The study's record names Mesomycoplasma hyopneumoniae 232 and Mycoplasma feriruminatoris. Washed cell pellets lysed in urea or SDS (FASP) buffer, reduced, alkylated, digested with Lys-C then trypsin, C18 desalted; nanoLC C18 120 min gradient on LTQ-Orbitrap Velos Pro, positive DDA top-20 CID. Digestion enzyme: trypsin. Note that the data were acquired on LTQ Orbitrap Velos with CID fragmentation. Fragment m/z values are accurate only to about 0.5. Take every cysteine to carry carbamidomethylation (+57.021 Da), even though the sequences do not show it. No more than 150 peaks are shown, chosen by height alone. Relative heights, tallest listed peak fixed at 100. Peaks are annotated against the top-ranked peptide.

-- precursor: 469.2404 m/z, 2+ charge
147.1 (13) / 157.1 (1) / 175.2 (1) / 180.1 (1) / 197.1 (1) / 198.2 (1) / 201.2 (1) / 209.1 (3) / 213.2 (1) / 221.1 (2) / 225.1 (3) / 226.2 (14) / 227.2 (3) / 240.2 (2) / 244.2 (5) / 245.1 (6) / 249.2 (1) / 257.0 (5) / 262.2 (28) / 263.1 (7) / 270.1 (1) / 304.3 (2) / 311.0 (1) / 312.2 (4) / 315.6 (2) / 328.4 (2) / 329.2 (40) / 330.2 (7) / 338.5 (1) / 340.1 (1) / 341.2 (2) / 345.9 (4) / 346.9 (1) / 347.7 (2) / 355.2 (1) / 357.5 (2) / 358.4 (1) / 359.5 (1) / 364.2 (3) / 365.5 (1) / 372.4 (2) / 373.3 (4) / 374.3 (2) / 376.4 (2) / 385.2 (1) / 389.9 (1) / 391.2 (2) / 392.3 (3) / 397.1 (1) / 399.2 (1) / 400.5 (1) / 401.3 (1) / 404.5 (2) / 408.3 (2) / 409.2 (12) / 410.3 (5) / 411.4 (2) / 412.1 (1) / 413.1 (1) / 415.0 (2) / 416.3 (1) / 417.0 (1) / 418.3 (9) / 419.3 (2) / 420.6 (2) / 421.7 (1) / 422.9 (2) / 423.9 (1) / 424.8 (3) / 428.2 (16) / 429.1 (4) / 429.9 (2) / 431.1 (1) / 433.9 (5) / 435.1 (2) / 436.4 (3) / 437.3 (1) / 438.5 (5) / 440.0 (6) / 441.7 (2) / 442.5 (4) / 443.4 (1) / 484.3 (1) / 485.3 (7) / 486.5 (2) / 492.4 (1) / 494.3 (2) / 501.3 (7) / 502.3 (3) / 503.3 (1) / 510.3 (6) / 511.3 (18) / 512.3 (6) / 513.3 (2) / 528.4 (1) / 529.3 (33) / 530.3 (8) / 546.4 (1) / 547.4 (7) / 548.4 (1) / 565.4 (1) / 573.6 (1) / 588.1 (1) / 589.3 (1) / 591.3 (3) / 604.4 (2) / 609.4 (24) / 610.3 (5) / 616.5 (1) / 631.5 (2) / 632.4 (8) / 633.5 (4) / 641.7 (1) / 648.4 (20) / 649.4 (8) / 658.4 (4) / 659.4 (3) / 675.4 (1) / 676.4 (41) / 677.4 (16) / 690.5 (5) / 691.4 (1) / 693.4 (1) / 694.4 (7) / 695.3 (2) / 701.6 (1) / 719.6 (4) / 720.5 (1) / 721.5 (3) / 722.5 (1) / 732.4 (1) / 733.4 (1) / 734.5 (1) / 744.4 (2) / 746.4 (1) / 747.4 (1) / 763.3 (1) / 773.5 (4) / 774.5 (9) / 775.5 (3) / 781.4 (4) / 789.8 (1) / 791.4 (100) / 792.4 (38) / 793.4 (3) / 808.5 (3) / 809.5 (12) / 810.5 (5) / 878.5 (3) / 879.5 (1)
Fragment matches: 147.1: y1 +K, 262.2: y2 +D, 409.2: y3 +F, 510.3: y4 +T, 609.4: y5 +V, 781.4: y7 +GD, 329.2: b3 +RGD, 428.2: b4 +V, 529.3: b5 +T, 676.4: b6 +F, 791.4: b7 +D, 244.2: y2-H2O, 245.1: y2-NH3, 591.3: y5-H2O, 312.2: b3-NH3, 511.3: b5-H2O, 658.4: b6-H2O, 773.5: b7-H2O, 501.3: a5, 648.4: a6, 429.1: b4 13C, 530.3: b5 13C, 610.3: y5 13C, 677.4: b6 13C, 792.4: b7 13C
Candidate: RGDVTFDK
Estimated confidence: 99%
Modified residues: none
Elemental formula: C40H64N12O14
Theoretical neutral mass: 936.4665 Da
Precursor mass error: -0.3 ppm
Matched intensity: 59%
Bond coverage: 6 of 7
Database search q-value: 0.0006
Residues the ladder does not order: G2-D3